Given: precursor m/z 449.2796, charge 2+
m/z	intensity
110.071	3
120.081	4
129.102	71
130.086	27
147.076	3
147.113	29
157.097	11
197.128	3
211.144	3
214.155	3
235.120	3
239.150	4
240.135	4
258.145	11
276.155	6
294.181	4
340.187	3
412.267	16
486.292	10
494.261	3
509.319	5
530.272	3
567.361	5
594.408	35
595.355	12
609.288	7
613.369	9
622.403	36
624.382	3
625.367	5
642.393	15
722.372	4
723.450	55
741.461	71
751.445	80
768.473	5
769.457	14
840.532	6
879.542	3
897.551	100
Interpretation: GVVRPLEK (99%)
Modified residues: none | Theoretical neutral mass: 896.5444 Da | Mass error: +0.3 ppm | Intensity explained: 86% | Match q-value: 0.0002 | Cleavage: one end was not made by the enzyme | Residues whose order the peaks leave open: none
Explained peaks:
* 129.10 = a2
* 130.09 = y1-NH3
* 147.11 = y1
* 157.10 = b2
* 211.14 = internal PL
* 258.15 = y2-H2O
* 276.16 = y2
* 340.19 = internal PLE
* 412.27 = b4
* 486.29 = y4
* 509.32 = b5
* 594.41 = a6
* 622.40 = b6
* 624.38 = y5-H2O
* 625.37 = y5-NH3
* 642.39 = y5
* 723.45 = y6-H2O
* 741.46 = y6
* 751.45 = b7
* 840.53 = y7
* 897.55 = prec

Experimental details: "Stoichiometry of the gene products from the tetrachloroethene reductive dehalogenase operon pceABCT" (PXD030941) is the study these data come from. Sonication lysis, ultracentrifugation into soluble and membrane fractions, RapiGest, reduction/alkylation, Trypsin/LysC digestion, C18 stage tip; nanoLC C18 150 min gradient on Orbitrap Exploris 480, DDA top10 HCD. For digestion, trypsin was used. Acquired on Orbitrap Exploris 480.